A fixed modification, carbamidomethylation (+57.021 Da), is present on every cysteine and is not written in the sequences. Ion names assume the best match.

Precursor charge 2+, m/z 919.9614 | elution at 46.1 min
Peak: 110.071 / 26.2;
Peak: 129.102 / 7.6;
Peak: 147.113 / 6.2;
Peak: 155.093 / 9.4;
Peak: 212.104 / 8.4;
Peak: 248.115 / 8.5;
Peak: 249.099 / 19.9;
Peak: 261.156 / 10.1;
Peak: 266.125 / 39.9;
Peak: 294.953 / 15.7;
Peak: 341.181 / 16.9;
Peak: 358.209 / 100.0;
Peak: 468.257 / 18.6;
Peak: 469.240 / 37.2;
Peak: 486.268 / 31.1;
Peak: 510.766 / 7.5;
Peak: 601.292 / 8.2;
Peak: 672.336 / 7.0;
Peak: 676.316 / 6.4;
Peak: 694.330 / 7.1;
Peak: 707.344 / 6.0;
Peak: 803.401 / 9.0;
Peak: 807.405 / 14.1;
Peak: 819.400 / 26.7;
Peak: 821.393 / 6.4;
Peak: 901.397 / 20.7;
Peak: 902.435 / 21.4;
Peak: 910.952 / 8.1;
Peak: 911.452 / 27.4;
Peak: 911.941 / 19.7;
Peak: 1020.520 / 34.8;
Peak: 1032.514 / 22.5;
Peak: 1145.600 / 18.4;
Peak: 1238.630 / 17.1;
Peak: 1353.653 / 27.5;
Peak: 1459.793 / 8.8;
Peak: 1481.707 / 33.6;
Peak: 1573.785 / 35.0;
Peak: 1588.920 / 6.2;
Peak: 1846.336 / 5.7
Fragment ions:
147.11 y1
261.16 y2
358.21 y3
486.27 y4
601.29 y5
672.34 y6
819.40 y7
1032.51 y9
1145.60 y10
1573.79 y14
266.13 b2
694.33 b6
807.41 b7
1020.52 b9
510.77 b9++
1238.63 b11
1353.65 b12
1481.71 b13
129.10 y1-H2O
341.18 y3-NH3
468.26 y4-H2O
469.24 y4-NH3
248.12 b2-H2O
249.10 b2-NH3
676.32 b6-H2O
910.95 precursor-H2O++
911.45 precursor-NH3++
212.10 int PN
110.07 imm. H
Plausible peptides:
1) HQNNSLLNVFADQPNK [99%]
Theoretical neutral mass: 1837.9071 Da
Error: +0.6 ppm
Explained intensity: 83%
Organism: Homo sapiens
Precursor neutral mass: 1837.908 Da
Order not shown by the fragments: H1-Q2, N3-L6, N8-V9

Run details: Organism of origin: Homo sapiens. Tandem mass spectra were obtained by HCD.